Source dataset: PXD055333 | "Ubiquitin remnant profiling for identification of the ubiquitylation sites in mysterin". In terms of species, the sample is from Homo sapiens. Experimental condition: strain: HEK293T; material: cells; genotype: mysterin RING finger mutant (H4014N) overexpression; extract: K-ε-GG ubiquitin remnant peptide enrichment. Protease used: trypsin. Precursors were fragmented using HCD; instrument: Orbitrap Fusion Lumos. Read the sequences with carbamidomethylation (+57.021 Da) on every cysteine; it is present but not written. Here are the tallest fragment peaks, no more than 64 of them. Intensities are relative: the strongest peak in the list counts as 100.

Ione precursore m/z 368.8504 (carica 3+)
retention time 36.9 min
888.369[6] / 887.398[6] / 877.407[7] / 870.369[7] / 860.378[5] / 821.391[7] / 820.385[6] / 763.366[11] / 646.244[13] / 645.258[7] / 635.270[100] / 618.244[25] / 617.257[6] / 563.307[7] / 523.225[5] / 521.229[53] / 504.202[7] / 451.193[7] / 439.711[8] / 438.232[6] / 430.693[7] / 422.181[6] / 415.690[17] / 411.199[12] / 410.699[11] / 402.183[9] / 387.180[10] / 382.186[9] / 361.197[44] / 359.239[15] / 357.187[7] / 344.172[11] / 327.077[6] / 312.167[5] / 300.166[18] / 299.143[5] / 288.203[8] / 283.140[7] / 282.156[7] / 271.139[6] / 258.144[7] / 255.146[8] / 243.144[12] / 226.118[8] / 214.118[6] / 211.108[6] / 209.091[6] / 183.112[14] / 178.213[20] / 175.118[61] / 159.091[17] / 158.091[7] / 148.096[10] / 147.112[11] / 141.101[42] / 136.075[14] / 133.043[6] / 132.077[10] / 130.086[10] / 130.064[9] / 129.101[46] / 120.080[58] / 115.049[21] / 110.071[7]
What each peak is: [(175.118, "y1"), (361.197, "y2"), (521.229, "y3"), (635.270, "y4"), (877.407, "y5"), (158.091, "y1-NH3"), (344.172, "y2-NH3"), (504.202, "y3-NH3"), (617.257, "y4-H2O"), (618.244, "y4-NH3"), (860.378, "y5-NH3"), (430.693, "y5-NH3²⁺"), (211.108, "b2-NH3"), (133.043, "imm. C(cam)"), (159.091, "imm. W")]
Putative peptide: INK[+114.0429]NCWR
How sure: 99%
Modified residues: a diglycine remnant of ubiquitin on K3; Chemical formula: C46H73N17O13S; Calculated monoisotopic mass: 1103.5294 Da; Backbone bonds with an ion: 5 of 6; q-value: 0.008; From protein: RNA-splicing ligase RtcB homolog (RTCB, Q9Y3I0); Protein positions: 15-21